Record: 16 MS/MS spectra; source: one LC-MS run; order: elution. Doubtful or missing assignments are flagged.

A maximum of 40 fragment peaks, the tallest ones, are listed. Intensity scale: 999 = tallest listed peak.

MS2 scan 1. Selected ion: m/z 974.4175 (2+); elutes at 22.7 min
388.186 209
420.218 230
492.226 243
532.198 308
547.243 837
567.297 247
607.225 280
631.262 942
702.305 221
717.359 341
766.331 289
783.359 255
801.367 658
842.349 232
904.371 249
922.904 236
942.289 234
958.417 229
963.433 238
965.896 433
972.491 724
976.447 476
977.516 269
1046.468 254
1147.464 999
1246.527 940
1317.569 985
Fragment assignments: 547.243 -> y4 | 904.371 -> y7 +N[Deamidated]NQ | 1147.464 -> y9 +NE | 1246.527 -> y10 +V | 1317.569 -> y11 +A | 532.198 -> b6 | 631.262 -> b7 +V | 702.305 -> b8 +A | 801.367 -> b9 +V | 783.359 -> b9-H2O | 965.896 -> parent-NH3²⁺
Interpretation: SDSGANVAVNEN[Deamidated]NQENER
Match confidence: tentative, 40%
Close rivals: SDSGANVAVNENN[Deamidated]QENER - doubtful, 30%; SDSGANVAVNENNQ[Deamidated]ENER - doubtful, 15%; SDSGANVAVNENNQEN[Deamidated]ER - doubtful, 5%

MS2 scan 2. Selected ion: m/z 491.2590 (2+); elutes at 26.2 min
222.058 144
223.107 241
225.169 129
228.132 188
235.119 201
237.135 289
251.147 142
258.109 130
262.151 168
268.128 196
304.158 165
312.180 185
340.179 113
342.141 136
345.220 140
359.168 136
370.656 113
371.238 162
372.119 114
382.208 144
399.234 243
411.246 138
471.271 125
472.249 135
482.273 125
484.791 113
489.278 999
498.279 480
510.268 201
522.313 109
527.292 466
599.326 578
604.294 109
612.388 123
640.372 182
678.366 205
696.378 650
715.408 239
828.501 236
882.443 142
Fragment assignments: 312.180 -> y2 +HR | 411.246 -> y3 +V | 498.279 -> y4 +S | 599.326 -> y5 +T | 696.378 -> y6 +P | 882.443 -> y8 +GE | 678.366 -> y6-H2O | 340.179 -> y6-NH3²⁺ | 268.128 -> b3-H2O
Interpretation: VGEPTSVHR
Match confidence: confident, 99%
Modifications: none; Order not fixed by the main ion series: G2-E3, H8-R9

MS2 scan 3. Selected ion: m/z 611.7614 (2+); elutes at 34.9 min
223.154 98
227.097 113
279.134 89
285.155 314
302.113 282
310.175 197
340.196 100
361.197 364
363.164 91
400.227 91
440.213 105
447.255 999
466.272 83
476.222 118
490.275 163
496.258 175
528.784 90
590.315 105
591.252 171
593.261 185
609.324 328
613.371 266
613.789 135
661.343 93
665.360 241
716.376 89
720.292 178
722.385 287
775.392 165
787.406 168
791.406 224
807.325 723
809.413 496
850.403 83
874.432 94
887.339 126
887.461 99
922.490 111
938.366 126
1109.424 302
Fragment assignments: 361.197 -> y2 +WR | 476.222 -> y3 +D | 591.252 -> y4 +D | 720.292 -> y5 +E | 807.325 -> y6 +S | 938.366 -> y7 +M | 1109.424 -> y9 +GN | 285.155 -> b3 +LGN
Interpretation: LGNMSEDDWR
Match confidence: confident, 99%
Modifications: none; Species: Arabidopsis thaliana; Order not fixed by the main ion series: G2-N3, W9-R10

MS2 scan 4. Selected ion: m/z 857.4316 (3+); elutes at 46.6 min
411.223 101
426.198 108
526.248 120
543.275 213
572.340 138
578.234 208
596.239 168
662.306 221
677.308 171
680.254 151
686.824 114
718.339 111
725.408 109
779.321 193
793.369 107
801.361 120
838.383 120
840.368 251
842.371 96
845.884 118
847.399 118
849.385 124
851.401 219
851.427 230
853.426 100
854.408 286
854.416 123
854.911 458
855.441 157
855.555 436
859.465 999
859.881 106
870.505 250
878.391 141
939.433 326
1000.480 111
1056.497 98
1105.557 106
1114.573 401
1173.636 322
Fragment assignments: 572.340 -> y5 | 870.505 -> y8 +GIQ | 725.408 -> y13²⁺ | 801.361 -> b13²⁺ | 596.239 -> b5-NH3 | 677.308 -> b11-H2O²⁺ | 842.371 -> b14-NH3²⁺ | 851.427 -> parent-H2O³⁺
Interpretation: NTFYSHLEEHITEVGIQPTINK
Match confidence: tentative, 60%

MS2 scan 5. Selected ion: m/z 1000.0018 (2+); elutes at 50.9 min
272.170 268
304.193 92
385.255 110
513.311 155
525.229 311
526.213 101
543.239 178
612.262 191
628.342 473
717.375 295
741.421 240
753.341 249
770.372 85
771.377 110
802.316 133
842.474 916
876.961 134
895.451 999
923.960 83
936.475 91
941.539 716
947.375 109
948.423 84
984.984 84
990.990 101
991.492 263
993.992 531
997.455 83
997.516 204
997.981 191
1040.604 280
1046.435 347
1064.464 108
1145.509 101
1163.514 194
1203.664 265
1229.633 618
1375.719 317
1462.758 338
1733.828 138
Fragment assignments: 717.375 -> y7 | 1229.633 -> y13 | 543.239 -> b5 | 770.372 -> b7 +NL | 525.229 -> b5-H2O | 526.213 -> b5-NH3 | 753.341 -> b7-NH3 | 990.990 -> parent-H2O²⁺ | 991.492 -> parent-NH3²⁺
Interpretation: QN[Deamidated]GELNLPGSASLPSSGIEK
Match confidence: tentative, 60%

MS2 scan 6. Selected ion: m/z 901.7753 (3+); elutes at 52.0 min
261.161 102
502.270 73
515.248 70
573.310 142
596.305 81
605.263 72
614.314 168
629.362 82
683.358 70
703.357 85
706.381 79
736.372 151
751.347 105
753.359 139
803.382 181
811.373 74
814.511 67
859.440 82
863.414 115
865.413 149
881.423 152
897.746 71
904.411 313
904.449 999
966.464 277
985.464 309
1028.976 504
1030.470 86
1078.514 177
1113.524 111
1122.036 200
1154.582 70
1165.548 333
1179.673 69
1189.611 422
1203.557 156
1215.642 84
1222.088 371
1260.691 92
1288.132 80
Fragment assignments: 683.358 -> y6 | 985.464 -> y19²⁺ | 1028.976 -> y20²⁺ +S | 1078.514 -> y21²⁺ +V | 1122.036 -> y22²⁺ +S | 1165.548 -> y23²⁺ +S | 1222.088 -> y24²⁺ +L | 261.161 -> b2 +FL | 1113.524 -> y22-NH3²⁺ | 629.362 -> b6-H2O
Interpretation: FLLSSVSPASSVSQGLDTEN[Deamidated]GNSLHR
Match confidence: leaning, 70%

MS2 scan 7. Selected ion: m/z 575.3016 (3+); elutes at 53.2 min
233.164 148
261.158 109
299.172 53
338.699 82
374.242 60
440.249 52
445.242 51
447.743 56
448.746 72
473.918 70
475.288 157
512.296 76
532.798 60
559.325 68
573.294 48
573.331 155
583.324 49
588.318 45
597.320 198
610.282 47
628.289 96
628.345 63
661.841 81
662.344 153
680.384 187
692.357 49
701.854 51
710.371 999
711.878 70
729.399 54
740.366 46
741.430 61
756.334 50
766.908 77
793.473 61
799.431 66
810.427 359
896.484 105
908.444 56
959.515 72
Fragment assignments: 799.431 -> y7 | 896.484 -> y8 +P | 448.746 -> y8²⁺ | 628.289 -> b6 | 583.324 -> y11-H2O²⁺ | 610.282 -> b6-H2O | 908.444 -> b9-NH3
Interpretation: PIQSDSISPAFTSFVK
Match confidence: tentative, 60%

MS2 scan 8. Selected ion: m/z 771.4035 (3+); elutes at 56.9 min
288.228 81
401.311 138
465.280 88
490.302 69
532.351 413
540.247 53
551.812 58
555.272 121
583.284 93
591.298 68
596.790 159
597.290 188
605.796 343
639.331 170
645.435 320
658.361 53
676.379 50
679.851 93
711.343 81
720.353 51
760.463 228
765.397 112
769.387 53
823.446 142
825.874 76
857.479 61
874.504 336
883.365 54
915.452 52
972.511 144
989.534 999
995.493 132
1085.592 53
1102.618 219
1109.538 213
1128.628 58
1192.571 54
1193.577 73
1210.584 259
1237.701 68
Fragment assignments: 989.534 -> y9 | 1102.618 -> y10 +L | 551.812 -> y10²⁺ | 972.511 -> y9-NH3 | 1085.592 -> y10-NH3 | 1193.577 -> b10-NH3 | 597.290 -> b10-NH3²⁺
Interpretation: LMVM[Oxidation]ERYASILHGSIFGKPF
Match confidence: doubtful, 35%
Close rivals: LM[Oxidation]VMERYASILHGSIFGKPF - doubtful, 15%

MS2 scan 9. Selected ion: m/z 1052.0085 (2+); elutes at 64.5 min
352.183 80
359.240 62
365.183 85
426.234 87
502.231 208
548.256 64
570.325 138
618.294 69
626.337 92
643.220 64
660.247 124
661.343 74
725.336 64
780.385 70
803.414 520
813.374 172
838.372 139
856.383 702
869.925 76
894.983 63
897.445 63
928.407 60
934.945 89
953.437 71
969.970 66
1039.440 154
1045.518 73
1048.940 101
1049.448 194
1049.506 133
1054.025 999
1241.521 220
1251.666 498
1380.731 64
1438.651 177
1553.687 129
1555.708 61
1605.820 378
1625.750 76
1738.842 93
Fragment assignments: 365.183 -> y3 +QAF | 618.294 -> b5 | 1625.750 -> b14 | 813.374 -> b14²⁺ | 1738.842 -> b15 +I | 869.925 -> b15²⁺
Interpretation: IC[Carbamidomethyl]ESKPYFEESLAAIQAF
Match confidence: tentative, 60%

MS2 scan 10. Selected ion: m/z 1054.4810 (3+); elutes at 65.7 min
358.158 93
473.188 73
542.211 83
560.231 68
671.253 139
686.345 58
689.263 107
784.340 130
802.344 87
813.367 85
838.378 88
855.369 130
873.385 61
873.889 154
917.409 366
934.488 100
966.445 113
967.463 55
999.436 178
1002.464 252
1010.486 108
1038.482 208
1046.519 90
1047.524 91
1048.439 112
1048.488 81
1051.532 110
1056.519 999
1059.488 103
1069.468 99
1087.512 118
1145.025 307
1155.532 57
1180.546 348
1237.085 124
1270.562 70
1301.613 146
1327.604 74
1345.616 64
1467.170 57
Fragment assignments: 967.463 -> y9 | 838.378 -> y16²⁺ | 873.889 -> y17²⁺ +A | 917.409 -> y18²⁺ +S | 1002.464 -> y20²⁺ +AV | 1087.512 -> y22²⁺ +VA | 1145.025 -> y23²⁺ +D | 1180.546 -> y24²⁺ +A | 1237.085 -> y25²⁺ +L | 1301.613 -> y26²⁺ +E | 1467.170 -> y29²⁺ +EDS | 358.158 -> b3 +EVE | 473.188 -> b4 +D | 689.263 -> b6 +SE | 802.344 -> b7 +L | 873.385 -> b8 +A | 1069.468 -> b21²⁺ | 542.211 -> b5-H2O | 671.253 -> b6-H2O | 784.340 -> b7-H2O | 855.369 -> b8-H2O | 1048.488 -> parent-H2O³⁺
Interpretation: EVEDSELADVAAVSAGN[Deamidated]NHEVGSMIAEAMSK
Match confidence: tentative, 40%
Close rivals: EVEDSELADVAAVSAGNN[Deamidated]HEVGSMIAEAMSK - tentative, 40%

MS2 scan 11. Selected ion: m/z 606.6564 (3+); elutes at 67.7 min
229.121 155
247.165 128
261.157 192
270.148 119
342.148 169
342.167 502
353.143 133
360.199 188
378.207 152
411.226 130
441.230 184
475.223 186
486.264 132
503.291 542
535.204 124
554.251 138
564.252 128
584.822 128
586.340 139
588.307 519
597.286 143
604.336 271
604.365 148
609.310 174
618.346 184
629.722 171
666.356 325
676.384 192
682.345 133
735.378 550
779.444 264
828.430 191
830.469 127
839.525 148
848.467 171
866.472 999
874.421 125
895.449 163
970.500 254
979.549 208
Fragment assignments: 360.199 -> y3 +NAR | 475.223 -> y4 +D | 588.307 -> y5 +I | 735.378 -> y6 +F | 848.467 -> y7 +L | 828.430 -> b9 | 970.500 -> b11 +AA | 682.345 -> y13-NH3²⁺
Interpretation: GS[Dehydrated]LTPTFAAAALFIDNAR
Match confidence: doubtful, 15%
Close rivals: GSLTPT[Dehydrated]FAAAALFIDNAR - doubtful, 10%; GSLT[Dehydrated]PTFAAAALFIDNAR - doubtful, 10%

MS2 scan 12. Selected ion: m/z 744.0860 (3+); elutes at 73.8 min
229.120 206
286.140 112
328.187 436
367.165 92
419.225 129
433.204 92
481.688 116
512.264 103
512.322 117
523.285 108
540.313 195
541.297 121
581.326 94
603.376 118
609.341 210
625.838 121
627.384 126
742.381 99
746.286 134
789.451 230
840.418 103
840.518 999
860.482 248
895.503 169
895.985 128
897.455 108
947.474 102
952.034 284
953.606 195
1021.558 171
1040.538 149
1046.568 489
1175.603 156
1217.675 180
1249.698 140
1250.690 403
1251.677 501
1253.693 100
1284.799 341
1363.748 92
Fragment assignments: 840.418 -> y7 | 1040.538 -> y9 +LS | 1250.690 -> y11 +PL | 625.838 -> y11²⁺ | 1363.748 -> y12 +I | 895.503 -> y17²⁺ | 952.034 -> y18²⁺ +L | 229.120 -> b2 +DL | 328.187 -> b3 +V | 512.264 -> y9-NH3²⁺
Interpretation: DLVLGQGALIPLLSQLN[Deamidated]EHAK
Match confidence: leaning, 70%
Close rivals: DLVLGQGALIPLLSQ[Deamidated]LNEHAK - doubtful, 15%

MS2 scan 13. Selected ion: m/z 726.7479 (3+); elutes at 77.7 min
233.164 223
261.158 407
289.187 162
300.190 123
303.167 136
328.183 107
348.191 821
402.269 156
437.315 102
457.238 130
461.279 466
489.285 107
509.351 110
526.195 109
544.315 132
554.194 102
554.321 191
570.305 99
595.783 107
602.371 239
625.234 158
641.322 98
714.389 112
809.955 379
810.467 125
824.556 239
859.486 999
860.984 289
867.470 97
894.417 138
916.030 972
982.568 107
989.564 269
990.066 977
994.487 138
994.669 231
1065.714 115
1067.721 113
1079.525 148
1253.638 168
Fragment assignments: 289.187 -> y3 +AAK | 402.269 -> y4 +L | 824.556 -> y8 | 994.669 -> y10 +GL | 1065.714 -> y11 +A | 809.955 -> y15²⁺ | 859.486 -> y16²⁺ +V | 916.030 -> y17²⁺ +L | 989.564 -> y18²⁺ +F | 348.191 -> b3 +SLF | 461.279 -> b4 +L | 233.164 -> int(LF-CO) | 261.158 -> int(LF) | 437.315 -> int(PILL)
Interpretation: SLFLVN[Deamidated]DWHAGLVPILLAAK
Match confidence: leaning, 80%

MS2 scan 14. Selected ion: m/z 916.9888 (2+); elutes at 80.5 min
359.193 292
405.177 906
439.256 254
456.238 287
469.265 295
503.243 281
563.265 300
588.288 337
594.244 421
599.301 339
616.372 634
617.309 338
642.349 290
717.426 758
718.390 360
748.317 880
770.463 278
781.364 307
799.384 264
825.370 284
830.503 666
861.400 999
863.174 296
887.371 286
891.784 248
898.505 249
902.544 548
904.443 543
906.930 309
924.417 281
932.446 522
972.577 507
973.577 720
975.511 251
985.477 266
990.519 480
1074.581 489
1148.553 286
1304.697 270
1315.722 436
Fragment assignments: 616.372 -> y6 | 717.426 -> y7 +T | 830.503 -> y8 +L | 972.577 -> y10 +AA | 1315.722 -> y13 +DDI | 405.177 -> b3 +[Delta:H(2)C(2)]-SQY | 748.317 -> b6 +LDD | 861.400 -> b7 +I | 932.446 -> b8 +A | 904.443 -> a8
Interpretation: [Delta:H(2)C(2)]-SQYLDDIAALTGATVIR
Match confidence: fairly confident, 90%
Modifications: an acetaldehyde adduct on the N-terminus; Order not fixed by the main ion series: S1-Y3, G12-R17

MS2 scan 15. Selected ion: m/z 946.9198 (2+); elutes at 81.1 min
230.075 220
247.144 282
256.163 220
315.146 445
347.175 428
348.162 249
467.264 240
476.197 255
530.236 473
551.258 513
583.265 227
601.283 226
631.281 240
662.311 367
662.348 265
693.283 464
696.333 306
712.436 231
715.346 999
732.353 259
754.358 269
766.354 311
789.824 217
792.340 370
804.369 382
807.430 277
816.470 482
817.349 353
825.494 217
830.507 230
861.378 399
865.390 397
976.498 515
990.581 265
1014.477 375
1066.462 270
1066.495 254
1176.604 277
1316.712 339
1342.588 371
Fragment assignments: 551.258 -> y4 | 766.354 -> y7 +SGA | 1014.477 -> y9 +FT | 247.144 -> b2 +VF | 792.340 -> b7 | 1342.588 -> b13 | 348.162 -> y3-NH3 | 861.378 -> b8-H2O | 315.146 -> int(GAW)
Interpretation: VFDDSVESFTSGAWQAF
Match confidence: leaning, 80%

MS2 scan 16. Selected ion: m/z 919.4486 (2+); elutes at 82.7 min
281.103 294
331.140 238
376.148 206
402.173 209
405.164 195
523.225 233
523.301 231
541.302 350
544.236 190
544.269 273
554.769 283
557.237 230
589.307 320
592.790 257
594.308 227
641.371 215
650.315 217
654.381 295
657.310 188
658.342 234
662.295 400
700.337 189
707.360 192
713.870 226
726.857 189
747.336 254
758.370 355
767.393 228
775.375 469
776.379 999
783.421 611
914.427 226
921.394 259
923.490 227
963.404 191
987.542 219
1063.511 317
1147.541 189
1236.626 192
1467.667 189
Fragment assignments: 281.103 -> y2 +MM | 523.225 -> y4 +LE | 707.360 -> y6 +AL | 1063.511 -> y10 | 662.295 -> b5 | 775.375 -> b6 +L
Interpretation: VM[Oxidation]QTWLPASTALLEMM
Match confidence: leaning, 75%

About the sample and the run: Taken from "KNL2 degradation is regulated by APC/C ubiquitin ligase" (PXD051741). The sample originates from Arabidopsis thaliana. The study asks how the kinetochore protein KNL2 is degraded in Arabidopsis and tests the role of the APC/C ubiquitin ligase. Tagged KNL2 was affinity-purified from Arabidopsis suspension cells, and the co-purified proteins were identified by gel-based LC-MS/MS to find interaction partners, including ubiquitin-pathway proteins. GS-tagged KNL2 was affinity-purified on IgG magnetic beads from PSB-D cell extracts, separated by SDS-PAGE, and the gel lanes were sliced and digested in-gel with trypsin. Peptides were run on a C18 nanoLC coupled to a maXis plus UHR-QTOF with DDA and CID. Experimental condition: extract: IgG bead affinity purification, in-gel tryptic digest. The digestion used trypsin. Spectra from maXis.